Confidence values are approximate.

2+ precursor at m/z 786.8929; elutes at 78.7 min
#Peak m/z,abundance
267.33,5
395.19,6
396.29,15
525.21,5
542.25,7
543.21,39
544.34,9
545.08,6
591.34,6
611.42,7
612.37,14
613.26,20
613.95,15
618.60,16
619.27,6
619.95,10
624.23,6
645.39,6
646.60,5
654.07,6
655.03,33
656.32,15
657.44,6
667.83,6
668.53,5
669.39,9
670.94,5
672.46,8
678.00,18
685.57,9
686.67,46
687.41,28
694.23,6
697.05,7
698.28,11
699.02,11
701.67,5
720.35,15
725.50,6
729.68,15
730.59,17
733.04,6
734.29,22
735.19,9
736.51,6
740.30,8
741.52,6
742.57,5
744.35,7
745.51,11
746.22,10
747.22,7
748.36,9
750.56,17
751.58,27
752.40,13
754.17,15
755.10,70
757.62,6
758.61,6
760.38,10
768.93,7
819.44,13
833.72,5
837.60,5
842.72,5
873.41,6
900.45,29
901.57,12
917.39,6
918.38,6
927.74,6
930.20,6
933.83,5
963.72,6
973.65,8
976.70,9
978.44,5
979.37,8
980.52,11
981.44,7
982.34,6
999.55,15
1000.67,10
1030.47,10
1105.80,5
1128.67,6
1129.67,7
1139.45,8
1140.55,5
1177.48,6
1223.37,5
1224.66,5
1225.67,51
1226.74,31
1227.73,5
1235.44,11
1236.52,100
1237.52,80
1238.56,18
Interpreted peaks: {"y4": 396.29, "y5": 543.21, "y6": 656.32, "y7": 819.44, "y8": 979.37, "y9": 1139.45, "y10": 1236.52, "y11²⁺": 686.67, "y12²⁺": 730.59, "b6": 754.17, "b7": 917.39, "b8": 1030.47, "b9": 1177.48, "y5-H2O": 525.21, "y5 13C": 544.34, "y6 13C": 657.44, "y9 13C": 1140.55, "y10 13C": 1237.52}
Suggested sequence: LSK(+8)PC(cam)C(cam)YIFPGGR(+10) (prob. 0.99)
PTMs: a heavy SILAC label on K3, carbamidomethylation on C5, carbamidomethylation on C6 and a heavy SILAC label on R13
Elemental formula: C57[13C]12H107N13[15N]6O18S2
Calculated monoisotopic mass: 1571.7708 Da
Precursor error: +0.3 ppm
Intensity explained: 31%
Cleavages seen: 9 of 12
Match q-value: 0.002

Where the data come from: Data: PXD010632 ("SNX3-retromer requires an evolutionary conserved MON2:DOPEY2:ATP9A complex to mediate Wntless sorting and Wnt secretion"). Material from Homo sapiens was analysed. Sample details: strain: RPE-1; material: cell lysate; extract: GFP nanotrap immunoprecipitation; silac channels: GFP (light), GFP-SNX3 (medium), GFP-SNX12 (heavy). Cleavage enzyme: trypsin. The fragmentation method was CID, and the measurements were made on LTQ Orbitrap Velos. Fragment masses are of low resolution, good to about 0.5 m/z.